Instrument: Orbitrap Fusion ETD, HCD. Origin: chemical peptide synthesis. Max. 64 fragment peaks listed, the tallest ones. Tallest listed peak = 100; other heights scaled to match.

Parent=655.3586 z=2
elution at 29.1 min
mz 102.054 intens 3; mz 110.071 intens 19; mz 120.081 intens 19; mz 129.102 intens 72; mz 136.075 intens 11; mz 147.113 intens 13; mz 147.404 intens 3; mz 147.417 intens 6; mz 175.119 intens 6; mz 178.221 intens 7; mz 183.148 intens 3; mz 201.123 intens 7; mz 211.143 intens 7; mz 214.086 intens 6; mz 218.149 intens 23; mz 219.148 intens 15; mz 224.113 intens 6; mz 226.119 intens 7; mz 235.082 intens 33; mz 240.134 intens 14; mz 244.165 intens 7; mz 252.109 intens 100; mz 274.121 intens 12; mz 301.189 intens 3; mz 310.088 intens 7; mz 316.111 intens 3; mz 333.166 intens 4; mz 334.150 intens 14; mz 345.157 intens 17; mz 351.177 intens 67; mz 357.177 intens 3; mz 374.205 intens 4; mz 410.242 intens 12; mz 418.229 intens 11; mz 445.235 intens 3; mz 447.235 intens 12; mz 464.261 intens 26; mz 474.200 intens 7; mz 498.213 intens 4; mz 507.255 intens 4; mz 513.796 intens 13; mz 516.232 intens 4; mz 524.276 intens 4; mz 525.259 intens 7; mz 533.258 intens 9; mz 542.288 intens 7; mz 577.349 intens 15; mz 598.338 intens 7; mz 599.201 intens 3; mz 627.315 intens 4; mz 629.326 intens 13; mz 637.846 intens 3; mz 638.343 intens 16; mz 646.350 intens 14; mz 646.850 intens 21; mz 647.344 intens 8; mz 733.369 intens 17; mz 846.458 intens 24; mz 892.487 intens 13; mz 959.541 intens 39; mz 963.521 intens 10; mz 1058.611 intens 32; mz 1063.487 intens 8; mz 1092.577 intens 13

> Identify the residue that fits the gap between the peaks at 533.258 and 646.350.
The step is 113.092; leucine or isoleucine (L/I) has residue mass 113.084 and matches it.

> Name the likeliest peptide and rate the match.
NHVIISIDAEKA, 0.99

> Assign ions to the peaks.
252.109 b2; 351.177 b3; 959.541 y9; 235.082 b2-NH3; 1058.611 y10; 464.261 b4; 846.458 y8; 218.149 y2; 646.850 parent-NH3++; 110.071 immonium H; 733.369 y7; 577.349 b5; 646.350 y6; 334.150 b3-NH3; 1092.577 b10; 892.487 b8; 447.235 b4-NH3; 418.229 y4; 963.521 b9; 533.258 y5; 647.344 b6-NH3; 598.338 y11++; 201.123 y2-NH3; 224.113 a2; 516.232 y5-NH3; 333.166 b3-H2O; 102.054 immonium E; 316.111 int DAE